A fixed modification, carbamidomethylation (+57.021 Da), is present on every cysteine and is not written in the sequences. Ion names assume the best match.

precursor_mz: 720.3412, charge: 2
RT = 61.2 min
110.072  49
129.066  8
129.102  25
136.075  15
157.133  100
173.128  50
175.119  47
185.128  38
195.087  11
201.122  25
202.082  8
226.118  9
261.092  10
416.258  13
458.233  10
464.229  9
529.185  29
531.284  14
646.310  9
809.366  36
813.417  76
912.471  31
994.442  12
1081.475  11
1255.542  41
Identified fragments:
| m/z | ion |
|---|---|
| 175.119 | y1 +R |
| 416.258 | y3 +QL |
| 531.284 | y4 +D |
| 646.310 | y5 +D |
| 809.366 | y6 +Y |
| 994.442 | y8 +NA |
| 1081.475 | y9 +S |
| 1255.542 | y11 +SS |
| 185.128 | b2 +AI |
| 157.133 | a2 |
| 173.128 | int. IS-CO |
| 201.122 | int. IS |
| 202.082 | int. SN |
| 136.075 | Imm-Y |
Possible sequences:
1. AISSSNAYDDQLR, confident, 99%
PTMs: none
Elemental formula: C59H94N18O24
Calculated mass: 1438.6688 Da
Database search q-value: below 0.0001
Protein's organism: Glycine max
Order not fixed by the main ion series: A1-I2, N6-A7, Q11-L12

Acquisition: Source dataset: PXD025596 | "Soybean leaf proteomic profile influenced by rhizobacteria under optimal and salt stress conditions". Species of origin: Glycine max. Sample details: material: leaf; setting: growth chamber, vermiculite; time: 28 days after planting. The enzyme used for digestion was trypsin. The mass spectrometer used for acquisition was Q Exactive HF.